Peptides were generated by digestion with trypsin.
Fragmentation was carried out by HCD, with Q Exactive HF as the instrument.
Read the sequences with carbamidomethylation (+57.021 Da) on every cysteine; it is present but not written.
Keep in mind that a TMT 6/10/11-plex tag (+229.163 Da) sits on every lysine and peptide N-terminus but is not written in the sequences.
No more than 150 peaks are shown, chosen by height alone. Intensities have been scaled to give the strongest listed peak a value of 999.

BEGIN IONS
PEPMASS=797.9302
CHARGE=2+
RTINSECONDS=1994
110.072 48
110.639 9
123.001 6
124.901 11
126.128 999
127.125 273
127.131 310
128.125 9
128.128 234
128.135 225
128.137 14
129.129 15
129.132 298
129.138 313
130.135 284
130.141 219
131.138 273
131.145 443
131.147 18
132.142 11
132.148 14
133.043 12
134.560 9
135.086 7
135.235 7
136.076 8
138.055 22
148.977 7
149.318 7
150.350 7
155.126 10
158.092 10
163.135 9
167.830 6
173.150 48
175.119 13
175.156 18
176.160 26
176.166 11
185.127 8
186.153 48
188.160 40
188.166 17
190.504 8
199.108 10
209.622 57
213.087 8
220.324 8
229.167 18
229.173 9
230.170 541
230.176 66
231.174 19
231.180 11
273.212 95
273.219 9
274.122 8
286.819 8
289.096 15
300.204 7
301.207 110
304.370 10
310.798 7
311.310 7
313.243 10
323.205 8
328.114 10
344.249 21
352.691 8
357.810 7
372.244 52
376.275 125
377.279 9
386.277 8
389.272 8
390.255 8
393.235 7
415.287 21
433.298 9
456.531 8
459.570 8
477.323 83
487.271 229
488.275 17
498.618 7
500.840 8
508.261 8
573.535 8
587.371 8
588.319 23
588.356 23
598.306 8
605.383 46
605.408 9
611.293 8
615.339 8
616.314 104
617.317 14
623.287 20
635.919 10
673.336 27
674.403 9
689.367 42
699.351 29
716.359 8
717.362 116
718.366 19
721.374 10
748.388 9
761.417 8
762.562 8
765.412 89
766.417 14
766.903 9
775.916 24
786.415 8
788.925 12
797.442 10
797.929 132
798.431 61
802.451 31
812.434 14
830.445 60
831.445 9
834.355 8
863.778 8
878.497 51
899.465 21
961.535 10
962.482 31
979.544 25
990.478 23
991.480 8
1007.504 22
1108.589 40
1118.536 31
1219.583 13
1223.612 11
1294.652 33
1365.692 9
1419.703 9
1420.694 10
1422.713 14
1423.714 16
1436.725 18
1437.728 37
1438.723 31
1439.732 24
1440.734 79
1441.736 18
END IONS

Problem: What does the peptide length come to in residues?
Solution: Residue count: 10.

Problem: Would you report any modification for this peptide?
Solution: None.

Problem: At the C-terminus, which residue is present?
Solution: It is lysine (K).

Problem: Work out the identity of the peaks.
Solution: 376.28 y1 | 477.32 y2 | 605.38 y3 | 765.41 y4 | 878.50 y5 | 979.54 y6 | 1108.59 y7 | 1223.61 y8 | 1294.65 y9 | 301.21 b1 | 372.24 b2 | 487.27 b3 | 616.31 b4 | 717.36 b5 | 830.45 b6 | 990.48 b7 | 1118.54 b8 | 1219.58 b9 | 587.37 y3-H2O | 588.36 y3-NH3 | 748.39 y4-NH3 | 961.54 y6-H2O | 598.31 b4-H2O | 699.35 b5-H2O | 812.43 b6-H2O | 273.21 a1 | 344.25 a2 | 588.32 a4 | 689.37 a5 | 802.45 a6 | 962.48 a7 | 788.93 precursor-H2O 2+ | 797.93 precursor 2+ | 274.12 internal LC | 289.10 internal CQ | 133.04 immonium C(cam) | 230.17 cleaved tag | 126.13 reporter ion | 127.13 reporter ion | 127.13 reporter ion | 128.13 reporter ion | 128.13 reporter ion | 128.14 reporter ion | 128.14 reporter ion | 129.13 reporter ion | 129.13 reporter ion | 129.14 reporter ion | 130.14 reporter ion | 130.14 reporter ion | 131.14 reporter ion | 131.15 reporter ion | 131.15 reporter ion | 132.14 reporter ion isotope | 132.15 reporter ion isotope | 231.17 cleaved tag isotope | 377.28 y1 isotope | 488.28 b3 isotope | 617.32 b4 isotope | 718.37 b5 isotope | 766.42 y4 isotope | 798.43 precursor 2+ isotope | 831.45 b6 isotope | 991.48 b7 isotope

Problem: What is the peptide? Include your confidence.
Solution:
1. AADETLCQTK 99%

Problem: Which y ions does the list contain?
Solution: y1, y2, y3, y4, y5, y6, y7, y8 and y9.

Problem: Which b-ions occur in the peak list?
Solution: b1, b2, b3, b4, b5, b6, b7, b8 and b9.